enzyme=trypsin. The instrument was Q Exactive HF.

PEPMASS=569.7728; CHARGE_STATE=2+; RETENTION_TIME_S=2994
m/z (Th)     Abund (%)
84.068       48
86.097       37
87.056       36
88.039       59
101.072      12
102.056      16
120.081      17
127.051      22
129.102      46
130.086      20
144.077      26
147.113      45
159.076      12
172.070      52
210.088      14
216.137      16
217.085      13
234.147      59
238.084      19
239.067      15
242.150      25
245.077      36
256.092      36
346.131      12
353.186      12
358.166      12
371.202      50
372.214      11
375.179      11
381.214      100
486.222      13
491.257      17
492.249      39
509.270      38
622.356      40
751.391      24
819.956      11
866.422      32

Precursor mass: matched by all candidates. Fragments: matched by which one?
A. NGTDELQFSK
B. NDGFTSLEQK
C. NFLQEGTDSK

(A)
Counting the matched b and y ions gives 8 for A, 2 for B and 2 for C.

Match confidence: secure, 99%
Assignments: imm. L/I at 86.097, a1 at 87.056, imm. D at 88.039, imm. Q at 101.072, imm. E at 102.056, imm. F at 120.081, y1-H2O at 129.102, y1-NH3 at 130.086, a2 at 144.077, y1 at 147.113, internal GT at 159.076, b2 at 172.070, y2-H2O at 216.137, y2 at 234.147, internal LQ at 242.150, internal DE at 245.077, b3-NH3 at 256.092, y3 at 381.214, internal DELQ at 486.222, y4-H2O at 491.257, y4-NH3 at 492.249, y4 at 509.270, y5 at 622.356, y6 at 751.391, y7 at 866.422